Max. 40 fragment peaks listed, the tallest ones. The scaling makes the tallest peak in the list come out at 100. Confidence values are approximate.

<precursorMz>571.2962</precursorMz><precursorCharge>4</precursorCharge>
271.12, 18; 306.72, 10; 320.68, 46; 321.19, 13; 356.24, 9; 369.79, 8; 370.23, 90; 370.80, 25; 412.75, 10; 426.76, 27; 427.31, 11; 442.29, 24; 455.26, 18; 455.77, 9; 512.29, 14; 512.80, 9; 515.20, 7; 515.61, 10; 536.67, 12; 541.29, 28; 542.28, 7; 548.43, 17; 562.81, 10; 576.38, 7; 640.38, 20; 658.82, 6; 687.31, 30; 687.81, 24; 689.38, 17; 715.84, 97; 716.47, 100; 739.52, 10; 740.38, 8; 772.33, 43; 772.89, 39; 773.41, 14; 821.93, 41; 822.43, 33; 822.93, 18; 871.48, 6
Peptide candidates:
1) [TMTpro]-HVVVIGGGDTGADC[Carbamidomethyl]VGTAHR	almost certain
Modifications: a TMTpro tag on the N-terminus and carbamidomethylation on C14
Elemental formula: C89[13C]7H157N29[15N]2O31S
Monoisotopic mass: 2281.1558 Da
Precursor error: -0.0 ppm
Share of listed intensity explained: 56%
Bonds covered: 7 of 19
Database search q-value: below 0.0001
Fragment matches:
  541.29 y5
  658.82 y13²⁺
  687.31 y14²⁺
  715.84 y15²⁺
  772.33 y16²⁺
  515.20 y16³⁺
  442.29 b1
  739.52 b4
  370.23 b4²⁺
  426.76 b5²⁺
  455.26 b6²⁺
  512.29 b8²⁺
  271.12 y5²⁺ or b2²⁺
  320.68 b3²⁺ or y6²⁺
  640.38 y6 or b3
  821.93 y17²⁺ or b14²⁺
  542.28 y5 13C

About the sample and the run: The sample was sourced from Streptomyces formicae. Conditions of this sample: material: whole-cell biomass; medium: SFM agar; time: 5 days growth. The sample was digested using trypsin. MS instrument: Orbitrap Eclipse | fragmentation: CID. Low-resolution MS/MS; allow 0.5 m/z on fragment masses.